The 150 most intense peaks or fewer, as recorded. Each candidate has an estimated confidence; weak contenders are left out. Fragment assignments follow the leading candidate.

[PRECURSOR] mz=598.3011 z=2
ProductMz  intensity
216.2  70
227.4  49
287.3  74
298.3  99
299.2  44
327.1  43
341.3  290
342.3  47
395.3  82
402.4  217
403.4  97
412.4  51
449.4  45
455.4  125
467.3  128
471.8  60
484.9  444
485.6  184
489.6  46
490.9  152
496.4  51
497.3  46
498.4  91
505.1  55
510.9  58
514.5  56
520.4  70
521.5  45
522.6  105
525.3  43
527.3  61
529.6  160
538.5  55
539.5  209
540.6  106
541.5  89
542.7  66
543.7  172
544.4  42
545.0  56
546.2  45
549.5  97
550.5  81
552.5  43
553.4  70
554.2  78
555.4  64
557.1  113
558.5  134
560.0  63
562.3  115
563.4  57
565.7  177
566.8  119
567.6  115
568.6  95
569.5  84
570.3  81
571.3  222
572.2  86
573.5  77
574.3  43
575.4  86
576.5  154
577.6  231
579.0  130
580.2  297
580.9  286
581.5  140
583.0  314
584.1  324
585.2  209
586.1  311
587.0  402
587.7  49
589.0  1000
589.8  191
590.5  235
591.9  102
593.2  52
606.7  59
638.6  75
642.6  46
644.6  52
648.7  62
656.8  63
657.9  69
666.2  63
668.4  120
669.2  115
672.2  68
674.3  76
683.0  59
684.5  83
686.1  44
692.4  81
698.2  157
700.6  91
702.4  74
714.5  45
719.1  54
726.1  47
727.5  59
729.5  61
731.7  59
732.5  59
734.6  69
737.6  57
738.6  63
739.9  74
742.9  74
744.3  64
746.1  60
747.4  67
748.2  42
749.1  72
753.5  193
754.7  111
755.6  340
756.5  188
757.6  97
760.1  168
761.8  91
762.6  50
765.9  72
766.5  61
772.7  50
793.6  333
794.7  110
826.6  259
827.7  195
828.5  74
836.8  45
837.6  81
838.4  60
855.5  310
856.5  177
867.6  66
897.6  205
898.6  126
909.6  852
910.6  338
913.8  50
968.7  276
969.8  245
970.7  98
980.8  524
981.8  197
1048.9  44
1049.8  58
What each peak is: 216.2 -> b2, 287.3 -> b3, 341.3 -> y3, 412.4 -> y4, 455.4 -> y9++, 496.4 -> b5-NH3, 589.0 -> precursor-H2O++, 766.5 -> b8-H2O, 855.5 -> b9, 856.5 -> b9 13C, 909.6 -> y9, 910.6 -> y9 13C, 980.8 -> y10, 981.8 -> y10 13C
Interpretation: SQAPEEAAAPPK [0.80]; alternatively something unlisted [0.20]
Neutral mass: 1194.588 Da

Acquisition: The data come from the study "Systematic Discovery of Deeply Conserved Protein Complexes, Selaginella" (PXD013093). The sample derives from Selaginella moellendorffii. Proteolysis: trypsin. The mass spectrometer was Orbitrap Fusion Lumos. Fragments were measured at unit resolution, so match them within 0.5 m/z.